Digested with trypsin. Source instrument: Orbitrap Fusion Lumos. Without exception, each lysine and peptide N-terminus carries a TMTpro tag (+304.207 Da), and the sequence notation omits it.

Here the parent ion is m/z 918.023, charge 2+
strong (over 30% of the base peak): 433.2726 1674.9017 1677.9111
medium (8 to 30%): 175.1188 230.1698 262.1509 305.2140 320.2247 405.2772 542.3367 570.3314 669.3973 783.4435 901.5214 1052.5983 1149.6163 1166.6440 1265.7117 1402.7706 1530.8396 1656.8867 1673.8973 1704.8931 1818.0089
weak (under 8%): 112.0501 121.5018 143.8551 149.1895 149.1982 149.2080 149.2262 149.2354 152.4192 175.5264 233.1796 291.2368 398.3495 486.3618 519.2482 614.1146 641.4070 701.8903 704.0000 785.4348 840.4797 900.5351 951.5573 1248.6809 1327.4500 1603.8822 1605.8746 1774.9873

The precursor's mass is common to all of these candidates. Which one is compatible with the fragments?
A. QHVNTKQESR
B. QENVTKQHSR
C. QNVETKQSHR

(A)
For the b and y ions, the match counts are 13 for A, 5 for B and 4 for C.

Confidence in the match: confident
Ions assigned: 175.12 y1; 262.15 y2; 305.21 intact tag; 405.28 a1; 433.27 b1; 519.25 y4; 542.34 a2; 570.33 b2; 641.41 a3; 669.40 b3; 701.89 y9 2+; 783.44 b4; 951.56 y5; 1052.60 y6; 1149.62 y7-NH3; 1166.64 y7; 1248.68 y8-NH3; 1265.71 y8; 1402.77 y9